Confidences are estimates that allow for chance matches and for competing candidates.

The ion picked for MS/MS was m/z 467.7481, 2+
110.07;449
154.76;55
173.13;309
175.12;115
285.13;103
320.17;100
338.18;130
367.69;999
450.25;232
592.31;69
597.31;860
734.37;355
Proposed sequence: SIHFFQR
Reliability: firm
Mods: none | Formula: C44H63N13O10 | Theoretical neutral mass: 933.4821 Da | Bond coverage: 4 of 6 | From protein: Pyruvate, phosphate dikinase (CPZ25_001755, A0A4V1GLK3) | Protein positions: 839-845 | Protein's organism: Eubacterium maltosivorans | Neutral mass: 933.482 Da
Peaks accounted for: y1 (175.12), y3 (450.25), y4 (597.31), y5 (734.37), y5^2 (367.69), b3 (338.18), b3-H2O (320.17), a2 (173.13), HF internal (285.13), H immonium (110.07)

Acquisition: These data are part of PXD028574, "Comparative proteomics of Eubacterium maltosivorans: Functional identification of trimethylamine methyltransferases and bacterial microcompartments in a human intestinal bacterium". Organism of origin: Eubacterium maltosivorans. Conditions of this sample: material: cells; medium: basal medium with 2.5 g/L peptone and 2.5 g/L yeast extract; time: late exponential phase. Protein digestion was performed with trypsin. The mass spectrometer used was Orbitrap Exploris 480, with HCD as the fragmentation method.